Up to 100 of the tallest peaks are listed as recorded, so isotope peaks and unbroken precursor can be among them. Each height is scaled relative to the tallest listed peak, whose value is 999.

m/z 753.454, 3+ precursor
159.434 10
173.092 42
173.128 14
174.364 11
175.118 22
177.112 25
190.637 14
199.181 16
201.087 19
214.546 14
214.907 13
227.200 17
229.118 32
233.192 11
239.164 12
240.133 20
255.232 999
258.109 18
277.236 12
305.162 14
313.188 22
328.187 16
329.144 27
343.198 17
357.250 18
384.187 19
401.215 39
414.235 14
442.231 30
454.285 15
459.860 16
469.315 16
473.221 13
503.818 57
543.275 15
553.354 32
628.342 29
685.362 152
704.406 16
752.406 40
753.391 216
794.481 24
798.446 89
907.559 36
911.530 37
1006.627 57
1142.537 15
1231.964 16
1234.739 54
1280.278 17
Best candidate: [Gln->pyro-Glu]-QTVQKLIIVVELLLGNIPER - confident, 99%
Modified residues: cyclisation to pyroglutamate on the N-terminus | Formula: C104H180N26O29 | Theoretical neutral mass: 2257.3410 Da | From protein: Probable 26S proteasome non-ATPase regulatory subunit 3 (Rpn3, P25161) | Measured neutral mass: 2257.340 Da | Order not shown by the fragments: Q1-I7, N16-I17, P18-E19
Fragment annotation:
175.118  y1
328.187  VVE internal
384.187  y3-NH3
401.215  y3
454.285  b8^2
469.315  VQKL internal
503.818  b9^2
553.354  b10^2
628.342  y5
685.362  y6
794.481  b7
798.446  y7
907.559  b8
911.530  y8
1006.627  b9
1234.739  b11

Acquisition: The biological source of the sample is Drosophila melanogaster. Experimental condition: material: ovary; extract: streptavidin-enriched biotinylated peptides. Digestion enzyme: trypsin. Spectra from Orbitrap Eclipse, fragmentation method HCD.